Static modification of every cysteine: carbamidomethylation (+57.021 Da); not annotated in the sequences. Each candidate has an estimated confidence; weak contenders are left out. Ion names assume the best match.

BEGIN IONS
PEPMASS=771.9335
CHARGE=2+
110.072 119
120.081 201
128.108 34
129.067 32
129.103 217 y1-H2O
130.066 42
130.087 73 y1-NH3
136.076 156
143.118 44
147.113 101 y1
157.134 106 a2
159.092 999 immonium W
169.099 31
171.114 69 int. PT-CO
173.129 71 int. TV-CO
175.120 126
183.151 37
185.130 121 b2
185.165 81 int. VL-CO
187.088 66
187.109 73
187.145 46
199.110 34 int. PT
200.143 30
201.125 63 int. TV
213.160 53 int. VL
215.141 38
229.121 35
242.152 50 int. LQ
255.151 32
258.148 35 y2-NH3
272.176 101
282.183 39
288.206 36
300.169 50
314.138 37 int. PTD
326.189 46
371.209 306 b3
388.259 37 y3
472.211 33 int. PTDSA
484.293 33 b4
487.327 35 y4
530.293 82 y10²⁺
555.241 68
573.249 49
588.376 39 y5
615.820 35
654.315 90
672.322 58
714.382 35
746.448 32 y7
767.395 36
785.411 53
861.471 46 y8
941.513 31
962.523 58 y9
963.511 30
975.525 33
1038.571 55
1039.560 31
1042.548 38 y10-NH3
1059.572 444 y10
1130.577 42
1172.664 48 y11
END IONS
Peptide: ALWLPTDSATVLQK - almost certain
Calculated mass: 1541.8453 Da | Precursor mass error: +4.6 ppm | Matched intensity: 62% | Protein match: Laminin subunit beta-3 (LAMB3, Q13751) | Residues: 918-931 | Peptide ends: one end was not made by the enzyme

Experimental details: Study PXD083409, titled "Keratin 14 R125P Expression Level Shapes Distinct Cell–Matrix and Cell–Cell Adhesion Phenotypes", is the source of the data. Species of origin: Homo sapiens. Experimental condition: material: integrin adhesion complexes from keratinocytes; time: 72 h culture; extract: DTBP-crosslinked integrin adhesion complex isolation, in-gel trypsin digestion. Peptides were generated by digestion with trypsin. Which instrument? Q Exactive HF.